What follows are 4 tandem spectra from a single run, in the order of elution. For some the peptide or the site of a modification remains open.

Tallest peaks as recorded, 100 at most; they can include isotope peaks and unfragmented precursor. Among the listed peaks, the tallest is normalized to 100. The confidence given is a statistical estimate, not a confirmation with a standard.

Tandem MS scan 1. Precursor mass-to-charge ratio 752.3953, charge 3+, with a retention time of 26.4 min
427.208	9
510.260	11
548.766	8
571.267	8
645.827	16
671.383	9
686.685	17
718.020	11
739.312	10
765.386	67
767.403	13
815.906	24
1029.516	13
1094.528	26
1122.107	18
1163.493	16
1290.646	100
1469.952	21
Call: VVPVETTPAAPVTTETKEEEK
Probability correct: 0.60
Labelled peaks: 645.827 -> y11++ | 765.386 -> y14++ | 815.906 -> y15++ | 1094.528 -> y9+ | 1290.646 -> y11+

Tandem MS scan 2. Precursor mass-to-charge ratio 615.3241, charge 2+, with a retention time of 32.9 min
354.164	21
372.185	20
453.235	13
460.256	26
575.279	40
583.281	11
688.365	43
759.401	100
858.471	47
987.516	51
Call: ELEVAIDAVDR
Probability correct: 0.99
Labelled peaks: 354.164 -> b3-H2O+ | 372.185 -> y3-NH3+ | 453.235 -> b4-H2O+ | 460.256 -> y4+ | 575.279 -> y5+ | 688.365 -> y6+ | 759.401 -> y7+ | 858.471 -> y8+ | 987.516 -> y9+

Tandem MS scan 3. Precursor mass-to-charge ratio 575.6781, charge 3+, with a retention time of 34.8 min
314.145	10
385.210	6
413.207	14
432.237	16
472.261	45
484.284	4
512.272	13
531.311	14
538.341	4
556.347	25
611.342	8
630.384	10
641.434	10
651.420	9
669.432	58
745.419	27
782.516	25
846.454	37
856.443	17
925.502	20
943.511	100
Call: AKGVSLLLPTDVVVADK
Probability correct: 0.99
Labelled peaks: 385.210 -> internal-VVAD | 413.207 -> internal-PTDV | 472.261 -> y9++ | 512.272 -> internal-PTDVV | 531.311 -> y5+ | 538.341 -> b6-H2O+ | 556.347 -> b6+ | 611.342 -> internal-PTDVVV | 630.384 -> y6+ | 641.434 -> a7+ | 651.420 -> b7-H2O+ | 669.432 -> b7+ | 745.419 -> y7+ | 782.516 -> b8+ | 846.454 -> y8+ | 925.502 -> y9-H2O+ | 943.511 -> y9+

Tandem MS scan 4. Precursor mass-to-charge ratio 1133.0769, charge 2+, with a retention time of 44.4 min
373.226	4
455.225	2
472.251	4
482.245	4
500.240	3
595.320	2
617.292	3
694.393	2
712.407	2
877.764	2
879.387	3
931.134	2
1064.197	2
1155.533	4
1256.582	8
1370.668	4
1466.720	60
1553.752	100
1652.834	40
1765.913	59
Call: AAGGSGVLVSPLTYIFDEDTPR
Probability correct: 0.90
Labelled peaks: 373.226 -> y3+ | 472.251 -> a7+ | 482.245 -> b7-H2O+ | 500.240 -> b7+ | 595.320 -> b8-H2O+ | 617.292 -> y5+ | 694.393 -> b9-H2O+ | 712.407 -> b9+ | 879.387 -> y7+ | 1155.533 -> y9+ | 1256.582 -> y10+ | 1466.720 -> y12+ | 1553.752 -> y13+ | 1652.834 -> y14+ | 1765.913 -> y15+

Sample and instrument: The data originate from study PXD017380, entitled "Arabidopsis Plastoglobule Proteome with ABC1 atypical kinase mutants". The sample under study is from Arabidopsis thaliana. Conditions of this sample: strain: Col-0; time: 2.5 weeks growth; medium: soil, 16 hour photoperiod. The enzyme used for digestion was trypsin. Analysis was carried out on Q Exactive.